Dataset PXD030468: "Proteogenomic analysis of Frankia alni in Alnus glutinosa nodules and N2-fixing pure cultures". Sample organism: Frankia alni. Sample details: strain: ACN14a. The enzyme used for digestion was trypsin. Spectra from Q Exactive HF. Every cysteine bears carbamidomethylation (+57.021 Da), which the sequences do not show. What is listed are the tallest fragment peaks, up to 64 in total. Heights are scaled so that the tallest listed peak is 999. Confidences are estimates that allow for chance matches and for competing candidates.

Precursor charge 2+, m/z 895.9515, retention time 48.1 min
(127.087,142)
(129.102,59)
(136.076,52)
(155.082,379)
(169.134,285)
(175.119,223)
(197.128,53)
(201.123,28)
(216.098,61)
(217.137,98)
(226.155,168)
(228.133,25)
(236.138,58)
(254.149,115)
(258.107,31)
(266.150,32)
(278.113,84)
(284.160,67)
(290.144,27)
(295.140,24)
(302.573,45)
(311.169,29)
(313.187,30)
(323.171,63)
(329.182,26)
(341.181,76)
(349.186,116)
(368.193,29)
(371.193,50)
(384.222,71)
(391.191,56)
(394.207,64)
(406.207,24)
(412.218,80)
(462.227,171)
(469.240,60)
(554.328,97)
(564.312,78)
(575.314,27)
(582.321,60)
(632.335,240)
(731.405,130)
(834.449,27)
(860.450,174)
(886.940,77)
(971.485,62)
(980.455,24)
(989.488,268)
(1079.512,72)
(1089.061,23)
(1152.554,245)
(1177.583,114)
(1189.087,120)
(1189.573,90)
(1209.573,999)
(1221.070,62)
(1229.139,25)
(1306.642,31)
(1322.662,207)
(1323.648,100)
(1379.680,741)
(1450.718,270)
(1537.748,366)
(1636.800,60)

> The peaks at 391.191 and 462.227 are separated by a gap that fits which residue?
That is a gap of 71.036, so it matches alanine (A) (residue mass 71.037).

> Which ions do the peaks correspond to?
175.12 is y1+; 290.14 is y2+; 391.19 is y3+; 462.23 is y4+; 575.31 is y5+; 632.34 is y6+; 731.41 is y7+; 860.45 is y8+; 989.49 is y9+; 1152.55 is y10+; 1209.57 is y11+; 1322.66 is y12+; 1379.68 is y13+; 1450.72 is y14+; 1537.75 is y15+; 1636.80 is y16+; 155.08 is b2+; 254.15 is b3+; 341.18 is b4+; 412.22 is b5+; 469.24 is b6+; 582.32 is b7+; 971.49 is y9-H2O+; 236.14 is b3-H2O+; 323.17 is b4-H2O+; 394.21 is b5-H2O+; 564.31 is b7-H2O+; 127.09 is a2+; 226.16 is a3+; 313.19 is a4+; 384.22 is a5+; 554.33 is a7+; 886.94 is p-H2O++; 169.13 is internal-PV-CO; 197.13 is internal-PV; 216.10 is internal-SAG; 228.13 is internal-GLG; 266.15 is internal-PVS-H2O; 284.16 is internal-PVS; 329.18 is internal-SAGL; 136.08 is imm(Y)

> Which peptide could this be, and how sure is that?
GPVSAGLGYEEVGIATDR (confident)

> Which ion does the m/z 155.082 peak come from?
Identity of m/z 155.082: b2+ - the first 2 residues (GP), charge 1+.